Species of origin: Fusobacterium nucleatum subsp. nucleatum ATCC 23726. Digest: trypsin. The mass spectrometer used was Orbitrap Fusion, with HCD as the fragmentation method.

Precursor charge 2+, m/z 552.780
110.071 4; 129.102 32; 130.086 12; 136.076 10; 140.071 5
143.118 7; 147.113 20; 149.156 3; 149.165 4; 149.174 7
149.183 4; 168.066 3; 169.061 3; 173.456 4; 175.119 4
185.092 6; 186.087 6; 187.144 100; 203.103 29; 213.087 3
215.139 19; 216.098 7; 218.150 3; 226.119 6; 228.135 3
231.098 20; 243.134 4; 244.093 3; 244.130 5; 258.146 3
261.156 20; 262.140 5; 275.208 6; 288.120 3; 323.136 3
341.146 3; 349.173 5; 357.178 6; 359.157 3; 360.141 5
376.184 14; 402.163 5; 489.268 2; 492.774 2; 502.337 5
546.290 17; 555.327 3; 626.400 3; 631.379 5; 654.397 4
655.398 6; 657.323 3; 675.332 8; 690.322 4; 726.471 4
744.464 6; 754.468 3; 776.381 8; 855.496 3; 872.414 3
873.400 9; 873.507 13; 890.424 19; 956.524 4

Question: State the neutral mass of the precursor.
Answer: 1103.545 Da. Working: subtract the proton mass 1.00728 from the m/z, then multiply by 2.

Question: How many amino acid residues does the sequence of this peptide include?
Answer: 10 residues.

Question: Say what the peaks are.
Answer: {"147.113": "y1 +K", "261.156": "y2 +N", "376.184": "y3 +D", "489.268": "y4 +I", "546.290": "y5 +G", "675.332": "y6 +E", "776.381": "y7 +T", "890.424": "y8 +N", "215.139": "b2 +TL", "129.102": "y1-H2O", "130.086": "y1-NH3", "244.130": "y2-NH3", "359.157": "y3-NH3", "657.323": "y6-H2O", "872.414": "y8-H2O", "873.400": "y8-NH3", "187.144": "a2", "203.103": "internal TE-CO", "213.087": "internal TE-H2O", "216.098": "internal NT", "228.135": "internal LN", "231.098": "internal TE", "288.120": "internal TEG", "402.163": "internal NTEG"}

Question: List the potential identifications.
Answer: TLNTEGIDNK
Confidence: very high, 99%